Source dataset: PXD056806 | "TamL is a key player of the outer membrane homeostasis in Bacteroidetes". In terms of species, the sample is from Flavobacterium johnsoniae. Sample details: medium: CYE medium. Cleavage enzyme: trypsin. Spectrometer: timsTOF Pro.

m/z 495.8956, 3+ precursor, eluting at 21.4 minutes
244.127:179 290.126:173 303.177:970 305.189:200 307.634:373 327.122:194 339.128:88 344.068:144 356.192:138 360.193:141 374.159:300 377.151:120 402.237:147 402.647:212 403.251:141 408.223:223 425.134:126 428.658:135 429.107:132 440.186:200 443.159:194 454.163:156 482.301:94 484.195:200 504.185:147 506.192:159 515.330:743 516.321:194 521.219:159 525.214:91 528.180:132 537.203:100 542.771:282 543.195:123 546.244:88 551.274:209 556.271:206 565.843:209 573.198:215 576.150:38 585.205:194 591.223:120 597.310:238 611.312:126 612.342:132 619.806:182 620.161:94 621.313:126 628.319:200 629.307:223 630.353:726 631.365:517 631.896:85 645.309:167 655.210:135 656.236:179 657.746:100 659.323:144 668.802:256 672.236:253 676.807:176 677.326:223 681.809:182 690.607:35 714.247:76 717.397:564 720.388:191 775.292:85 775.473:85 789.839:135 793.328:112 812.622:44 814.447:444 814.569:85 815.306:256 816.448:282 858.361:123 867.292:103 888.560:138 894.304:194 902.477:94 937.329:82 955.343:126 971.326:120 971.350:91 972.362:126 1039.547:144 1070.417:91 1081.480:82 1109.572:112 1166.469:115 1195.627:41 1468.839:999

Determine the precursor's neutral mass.
First m/z − 1.00728, then × 3: 1484.665 Da.

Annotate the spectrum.
y2 at 303.18; y4 at 515.33; y5 at 630.35; y6 at 717.40; y7 at 814.45; y10 at 1109.57; b5 at 585.21; b6 at 672.24; b8 2+ at 428.66; b9 at 971.35; y5-H2O at 612.34; y11-H2O 2+ at 619.81; y12-NH3 2+ at 677.33; b6-NH3 at 655.21; b11-NH3 at 1166.47

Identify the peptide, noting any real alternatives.
DNM(+15.99)AHSPSDLVQR, confident, 99%

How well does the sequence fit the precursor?
The calculated value is m/z 495.8965, and the resulting error is -1.9 ppm.

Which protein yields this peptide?
Protein translocase subunit SecA (secA, A0A1M5JL05), residues 280 to 292.

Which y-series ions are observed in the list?
y2, y4, y5, y6, y7 and y10.